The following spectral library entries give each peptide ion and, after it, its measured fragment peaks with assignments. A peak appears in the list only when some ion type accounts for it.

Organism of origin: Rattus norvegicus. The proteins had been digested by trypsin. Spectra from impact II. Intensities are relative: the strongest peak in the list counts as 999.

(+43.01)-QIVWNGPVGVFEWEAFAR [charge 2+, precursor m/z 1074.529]
172.072	359	b1
285.155	999	b2
384.219	445	b3
464.256	219	y4
570.303	79	b4
908.420	282	y7
1055.493	229	y8
1211.593	112	y10
1407.695	88	y12
1464.713	154	y13
Match confidence: 90%

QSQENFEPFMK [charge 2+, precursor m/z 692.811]
199.070	96	b2-NH3
216.099	231	b2
245.130	184	internal PF
278.153	302	y2
326.141	85	b3-H2O
327.132	202	b3-NH3
344.156	71	b3
425.225	89	y3
455.194	45	b4-H2O
456.165	100	b4-NH3
473.198	65	b4
522.274	999	y4
569.233	67	b5-H2O
570.214	101	b5-NH3
633.307	138	y5-H2O
651.312	253	y5
716.298	92	b6-H2O
717.288	180	b6-NH3
780.371	46	y6-H2O
798.383	352	y6
845.340	322	b7-H2O
863.362	56	b7
912.428	390	y7
1023.462	69	y8-H2O
1024.443	49	y8-NH3
1041.474	311	y8
1169.525	251	y9
1220.510	43	b10-H2O
1256.553	157	y10
Match confidence: 99%

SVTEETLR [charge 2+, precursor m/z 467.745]
175.116	60	y1
187.107	100	b2
288.197	55	y2
389.246	226	y3
518.288	349	y4
647.331	226	y5
730.365	60	y6-H2O
748.389	999	y6
Match confidence: 99%

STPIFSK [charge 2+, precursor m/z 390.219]
161.092	55	a2
181.097	30	internal TP-H2O
183.148	225	internal PI-CO
189.085	73	b2
199.109	13	internal TP
211.144	301	internal PI
216.134	54	y2-H2O
234.145	382	y2
268.130	11	b3-H2O
287.176	14	y5-H2O 2+
348.192	35	internal IFS
358.214	182	internal PIF
363.205	95	y3-H2O
381.214	818	y3
445.247	66	internal PIFS
494.298	297	y4
573.341	40	y5-H2O
591.350	999	y5
692.396	14	y6
Match confidence: 99%

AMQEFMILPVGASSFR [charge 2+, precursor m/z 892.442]
175.090	21	a2
203.086	25	b2
230.112	39	internal QE-CO
258.108	35	internal QE
260.104	21	internal MQ
331.140	135	b3
389.144	61	internal MQE
392.198	34	internal FMI
405.175	92	internal QEF
460.184	132	b4
496.251	36	y4
567.282	22	y5
579.259	33	a5
589.234	36	b5-H2O
607.250	109	b5
624.305	83	y6
723.372	44	y7
738.291	141	b6
803.410	21	y8-NH3
820.428	999	y8
851.375	80	b7
916.473	21	y9-NH3
933.511	469	y9
1046.592	308	y10
1177.635	314	y11
1324.707	240	y12
1453.747	108	y13
Match confidence: 99%

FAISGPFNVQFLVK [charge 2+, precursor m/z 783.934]
191.117	414	a2
201.123	82	internal IS
217.134	126	internal PF-CO
219.112	844	b2
245.128	81	internal PF
246.181	139	y2
261.157	73	internal FL
272.160	90	internal AIS
276.134	75	internal QF
332.196	171	b3
342.176	84	internal NVQ
359.171	240	internal PFN
359.265	139	y3
361.188	96	internal FNV
375.203	76	internal VQF
389.180	62	internal SGPF
389.218	124	internal QFL
416.191	106	internal GPFN
419.228	99	b4
458.238	175	b5-H2O
488.285	72	internal VQFL
489.244	95	internal FNVQ
506.332	317	y4
546.315	234	y9 2+
586.293	159	internal PFNVQ
617.364	127	y5-NH3
634.390	467	y5
733.365	182	internal PFNVQF
733.458	255	y6
847.502	439	y7
994.570	272	y8
1074.597	65	y9-NH3
1091.623	545	y9
1148.644	696	y10
1218.654	85	y11-NH3
1235.674	999	y11
1348.758	165	y12
Match confidence: 99%